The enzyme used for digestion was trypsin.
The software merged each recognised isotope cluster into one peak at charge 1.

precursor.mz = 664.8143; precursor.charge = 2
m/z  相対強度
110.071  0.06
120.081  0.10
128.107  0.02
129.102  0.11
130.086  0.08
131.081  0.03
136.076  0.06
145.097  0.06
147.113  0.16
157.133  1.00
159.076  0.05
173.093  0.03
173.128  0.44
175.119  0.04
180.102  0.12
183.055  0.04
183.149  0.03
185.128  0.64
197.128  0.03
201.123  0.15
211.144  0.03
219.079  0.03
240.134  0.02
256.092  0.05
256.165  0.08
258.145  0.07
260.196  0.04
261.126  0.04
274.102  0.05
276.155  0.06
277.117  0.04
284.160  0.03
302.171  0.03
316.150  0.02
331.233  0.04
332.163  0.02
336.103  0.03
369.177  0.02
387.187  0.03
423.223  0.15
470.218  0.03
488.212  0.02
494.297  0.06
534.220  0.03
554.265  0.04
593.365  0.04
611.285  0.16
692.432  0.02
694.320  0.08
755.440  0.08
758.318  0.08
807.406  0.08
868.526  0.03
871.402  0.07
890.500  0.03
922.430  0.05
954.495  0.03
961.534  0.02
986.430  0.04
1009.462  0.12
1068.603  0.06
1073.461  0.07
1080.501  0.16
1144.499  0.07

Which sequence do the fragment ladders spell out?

For the precursor at m/z 664.8143 in charge state 2+, the neutral mass is 1327.614 Da.

The y series goes from the C-terminus, and its starting value is water plus a proton (19.018):
y1 147.113: +128.095 = K
y2 276.155: +129.042 = E
y3 423.223: +147.068 = F
y4 554.265: +131.042 = M
y5 611.285: +57.020 = G
y6 758.318: +147.033 = M(+15.99)
y7 871.402: +113.084 = L/I
y8 986.430: +115.028 = D
y9 1073.461: +87.031 = S
y10 1144.499: +71.038 = A
Last y ion to MH+: 184.12 = a gap that may be A + L/I (this step gives no order)

Take a proton (1.007) as the start and read the b series from the N-terminus:
b2 185.128: +184.121 = a gap that may be A + L/I (this step gives no order)
b3 256.165: +71.037 = A

That gives [gap 184.121]ASDLM[+15.9949]GMFEK; these steps do not settle the rest. L is written for L/I.

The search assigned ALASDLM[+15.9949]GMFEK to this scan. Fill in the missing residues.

184.121 Da is AL, whose residues add up to 184.121.
Its calculated mass is 1327.615 Da, and the precursor gives 1327.614.

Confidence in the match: very high
Assignments: 120.08 imm(F); 129.10 y1-18; 130.09 y1-17; 131.08 internal-AS-28; 147.11 y1; 157.13 a2; 159.08 internal-AS; 185.13 b2; 256.09 internal-ASD-18; 256.17 b3; 258.15 y2-18; 261.13 internal-LM[+15.9949]; 274.10 internal-ASD; 276.16 y2; 277.12 internal-FE; 316.15 internal-SDL; 336.10 internal-M[+15.9949]GM; 387.19 internal-LASD; 423.22 y3; 554.27 y4; 611.29 y5; 694.32 y6-64; 758.32 y6; 807.41 y7-64; 871.40 y7; 922.43 y8-64; 986.43 y8; 1009.46 y9-64; 1073.46 y9; 1080.50 y10-64; 1144.50 y10